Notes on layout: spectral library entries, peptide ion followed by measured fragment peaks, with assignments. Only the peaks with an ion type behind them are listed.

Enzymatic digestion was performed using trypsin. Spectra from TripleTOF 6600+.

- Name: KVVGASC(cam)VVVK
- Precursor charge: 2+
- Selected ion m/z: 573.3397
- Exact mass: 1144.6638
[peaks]
m/z: 1145.669 rel: 999 assignment: precursor+ | m/z: 918.507 rel: 171 assignment: y9+ | m/z: 129.102 rel: 105 assignment: y1-H2O+ |
m/z: 819.438 rel: 82 assignment: y8+ | m/z: 1017.573 rel: 69 assignment: y10+ | m/z: 900.496 rel: 40 assignment: b9+ |
m/z: 228.171 rel: 32 assignment: b2+ | m/z: 999.563 rel: 24 assignment: b10+ | m/z: 327.239 rel: 19 assignment: b3+ |
m/z: 691.381 rel: 19 assignment: y6+ | m/z: 801.428 rel: 19 assignment: b8+ | m/z: 246.180 rel: 19 assignment: y2+ |
m/z: 147.112 rel: 14 assignment: y1+ | m/z: 762.414 rel: 13 assignment: y7+
//
Certainty: 99%